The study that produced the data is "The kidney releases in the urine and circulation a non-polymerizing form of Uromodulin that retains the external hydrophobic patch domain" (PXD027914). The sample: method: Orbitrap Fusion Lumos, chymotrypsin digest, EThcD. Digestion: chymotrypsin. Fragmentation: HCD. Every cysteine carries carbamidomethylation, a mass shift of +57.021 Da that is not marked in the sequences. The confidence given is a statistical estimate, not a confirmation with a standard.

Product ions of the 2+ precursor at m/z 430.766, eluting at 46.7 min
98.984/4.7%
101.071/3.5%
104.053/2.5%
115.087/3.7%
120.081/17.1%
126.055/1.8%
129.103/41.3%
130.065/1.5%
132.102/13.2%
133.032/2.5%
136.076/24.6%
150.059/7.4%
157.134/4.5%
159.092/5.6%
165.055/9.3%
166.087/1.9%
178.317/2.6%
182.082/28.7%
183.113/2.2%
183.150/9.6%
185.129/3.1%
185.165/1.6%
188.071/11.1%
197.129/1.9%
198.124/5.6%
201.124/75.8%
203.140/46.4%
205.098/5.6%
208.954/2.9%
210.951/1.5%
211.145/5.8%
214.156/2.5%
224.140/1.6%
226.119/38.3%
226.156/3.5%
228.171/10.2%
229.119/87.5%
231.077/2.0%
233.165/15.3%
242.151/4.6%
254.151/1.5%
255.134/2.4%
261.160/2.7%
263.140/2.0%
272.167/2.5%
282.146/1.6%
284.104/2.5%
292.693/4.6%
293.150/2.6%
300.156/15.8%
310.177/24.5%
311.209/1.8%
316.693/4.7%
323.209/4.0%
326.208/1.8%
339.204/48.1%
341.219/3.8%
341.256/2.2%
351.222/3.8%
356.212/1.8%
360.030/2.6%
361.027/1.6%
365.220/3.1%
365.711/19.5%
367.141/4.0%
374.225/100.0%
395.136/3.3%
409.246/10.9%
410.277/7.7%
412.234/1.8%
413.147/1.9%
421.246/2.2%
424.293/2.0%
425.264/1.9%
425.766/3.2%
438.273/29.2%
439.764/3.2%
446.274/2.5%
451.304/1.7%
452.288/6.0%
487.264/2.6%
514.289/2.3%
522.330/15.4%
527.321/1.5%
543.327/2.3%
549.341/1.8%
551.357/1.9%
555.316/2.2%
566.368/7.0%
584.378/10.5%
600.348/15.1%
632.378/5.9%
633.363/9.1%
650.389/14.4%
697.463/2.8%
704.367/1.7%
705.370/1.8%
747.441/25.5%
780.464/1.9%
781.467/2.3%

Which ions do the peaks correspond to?
101.071 immonium Q | 136.076 immonium Y | 182.082 y1 | 183.150 a2 | 211.145 b2 | 293.150 y2-NH3 | 310.177 y2 | 311.209 a3 | 339.204 b3 | 341.219 int(QIV) | 341.256 int(IVK) | 365.711 y6-NH3++ | 374.225 y6++ | 409.246 y3 | 424.293 a4 | 438.273 int(PQIV) | 452.288 b4 | 522.330 y4 | 551.357 b5 | 566.368 int(PQIVK) | 633.363 y5-NH3 | 650.389 y5 | 747.441 y6

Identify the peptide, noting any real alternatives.
1. IPQIVKY [very high, 99%]

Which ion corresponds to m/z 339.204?
m/z 339.204 corresponds to b3, i.e. the first 3 residues (IPQ), charge 1+.

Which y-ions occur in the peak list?
y1, y2, y3, y4, y5 and y6.